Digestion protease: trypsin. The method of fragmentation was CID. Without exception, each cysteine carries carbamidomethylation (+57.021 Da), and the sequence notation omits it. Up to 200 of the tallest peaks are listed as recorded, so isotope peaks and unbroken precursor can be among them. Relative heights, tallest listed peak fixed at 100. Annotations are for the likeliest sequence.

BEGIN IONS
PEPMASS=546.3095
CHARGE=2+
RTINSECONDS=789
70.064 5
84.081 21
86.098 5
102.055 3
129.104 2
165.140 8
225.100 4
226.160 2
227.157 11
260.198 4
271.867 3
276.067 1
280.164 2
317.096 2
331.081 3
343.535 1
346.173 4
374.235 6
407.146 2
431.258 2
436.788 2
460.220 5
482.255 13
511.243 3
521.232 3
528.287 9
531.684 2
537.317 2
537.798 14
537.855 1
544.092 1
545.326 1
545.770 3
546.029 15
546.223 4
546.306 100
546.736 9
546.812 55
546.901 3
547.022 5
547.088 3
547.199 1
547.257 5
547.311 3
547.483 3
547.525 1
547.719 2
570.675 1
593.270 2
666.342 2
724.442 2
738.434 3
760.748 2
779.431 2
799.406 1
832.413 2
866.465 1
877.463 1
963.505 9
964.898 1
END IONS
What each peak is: 260.20 y2, 374.24 y3, 666.34 y5, 779.43 y6, 866.47 y7, 963.51 y8, 482.26 y8++, 832.41 b7, 537.80 p-NH3++, 546.31 p++, 70.06 immonium P, 84.08 immonium K-NH3, 86.10 immonium L/I, 102.06 immonium E, 546.81 p++ isotope
Possible identities:
1) KPSLYENIK, firm
PTMs: none; Calculated monoisotopic mass: 1090.6023 Da; Mass error: +2.0 ppm; Explained intensity: 63%; Precursor neutral mass: 1090.604 Da